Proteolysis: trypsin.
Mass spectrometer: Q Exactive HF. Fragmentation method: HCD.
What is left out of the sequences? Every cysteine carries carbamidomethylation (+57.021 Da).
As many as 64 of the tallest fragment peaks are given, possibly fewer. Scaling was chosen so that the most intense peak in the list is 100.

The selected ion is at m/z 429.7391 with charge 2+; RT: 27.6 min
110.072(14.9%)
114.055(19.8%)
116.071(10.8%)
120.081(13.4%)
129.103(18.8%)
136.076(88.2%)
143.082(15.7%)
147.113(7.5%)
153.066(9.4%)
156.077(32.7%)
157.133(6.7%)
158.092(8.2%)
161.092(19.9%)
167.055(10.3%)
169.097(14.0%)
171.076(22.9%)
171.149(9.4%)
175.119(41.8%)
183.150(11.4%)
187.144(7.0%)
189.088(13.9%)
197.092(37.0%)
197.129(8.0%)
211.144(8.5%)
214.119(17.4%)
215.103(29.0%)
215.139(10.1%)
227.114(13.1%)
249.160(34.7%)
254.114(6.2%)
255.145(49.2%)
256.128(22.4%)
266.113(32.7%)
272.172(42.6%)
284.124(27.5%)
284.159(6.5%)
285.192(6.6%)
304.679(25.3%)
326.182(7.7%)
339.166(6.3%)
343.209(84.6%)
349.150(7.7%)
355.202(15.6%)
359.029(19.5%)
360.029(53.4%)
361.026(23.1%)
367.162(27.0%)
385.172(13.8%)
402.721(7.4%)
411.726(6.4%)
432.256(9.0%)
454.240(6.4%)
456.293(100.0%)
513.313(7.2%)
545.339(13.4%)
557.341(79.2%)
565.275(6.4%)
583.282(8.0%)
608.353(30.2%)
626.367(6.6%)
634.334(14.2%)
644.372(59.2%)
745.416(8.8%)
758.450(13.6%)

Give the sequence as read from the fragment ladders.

Given a precursor m/z of 429.7391 and a charge of 2+, the neutral mass equals 857.464 Da.

With water plus a proton (19.018) as the starting point, the y ladder from the C-terminus reads:
y1 175.119: +156.101 = R
y2 272.172: +97.053 = P
y3 343.209: +71.037 = A
y4 456.293: +113.084 = L/I
y5 557.341: +101.048 = T
y6 644.372: +87.031 = S
y7 745.416: +101.044 = T
The whole peptide (MH+) lies 113.05 above the last y ion, matching A with the terminal +42.01

With a proton (1.007) as the starting point, the b ladder from the N-terminus reads:
b1 114.055: +113.048 = A with the terminal +42.01
b2 215.103: +101.048 = T

[Acetyl]-ATSTLAPR, calculated mass 857.461 Da, is the peptide that was matched. The masses do not tell L from I, so that choice is not read from the ladders.

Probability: 0.99
Annotation:
175.119,y1
272.172,y2
343.209,y3
456.293,y4
557.341,y5
644.372,y6
745.416,y7
114.055,b1
215.103,b2
158.092,y1-NH3
255.145,y2-NH3
326.182,y3-NH3
626.367,y6-H2O
197.092,b2-H2O
284.124,b3-H2O
385.172,b4-H2O
161.092,internal TS-CO
169.097,internal AP
171.076,internal TS-H2O
187.144,internal TL-CO
189.088,internal TS
197.129,internal TL-H2O
215.139,internal TL